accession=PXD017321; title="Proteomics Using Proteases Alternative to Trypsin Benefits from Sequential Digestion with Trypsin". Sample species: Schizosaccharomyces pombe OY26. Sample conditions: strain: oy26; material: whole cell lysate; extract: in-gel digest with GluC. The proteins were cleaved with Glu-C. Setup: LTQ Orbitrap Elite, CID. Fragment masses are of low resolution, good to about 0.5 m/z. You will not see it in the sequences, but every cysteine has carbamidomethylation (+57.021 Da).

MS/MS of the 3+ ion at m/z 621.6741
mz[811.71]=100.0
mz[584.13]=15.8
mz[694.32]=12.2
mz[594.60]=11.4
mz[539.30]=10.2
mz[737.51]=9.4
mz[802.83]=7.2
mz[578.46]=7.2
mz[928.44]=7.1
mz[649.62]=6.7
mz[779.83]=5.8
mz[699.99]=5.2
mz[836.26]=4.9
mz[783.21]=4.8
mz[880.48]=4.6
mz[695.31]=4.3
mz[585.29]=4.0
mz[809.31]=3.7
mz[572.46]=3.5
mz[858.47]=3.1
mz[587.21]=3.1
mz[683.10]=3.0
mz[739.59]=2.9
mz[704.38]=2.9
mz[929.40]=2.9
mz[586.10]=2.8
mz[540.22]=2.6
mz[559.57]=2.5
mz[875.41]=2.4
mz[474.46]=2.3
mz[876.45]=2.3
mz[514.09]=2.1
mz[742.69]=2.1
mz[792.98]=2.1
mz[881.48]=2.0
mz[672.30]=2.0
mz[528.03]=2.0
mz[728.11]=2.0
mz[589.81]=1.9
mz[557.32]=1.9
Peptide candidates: {"LKGSIRQSLADYRNLE": 0.99}
Modified residues: none | Precursor error: -0.3 ppm | Explained intensity: 53% | Bond coverage: 6 of 15 | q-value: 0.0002 | Measured neutral mass: 1862.000 Da
Explained peaks: 811.71: y14++, 584.13: y15+++, 694.32: y5, 880.48: y7, 695.31: y5 isotope, 809.31: y6, 858.47: b15++, 875.41: y15++, 881.48: y7 isotope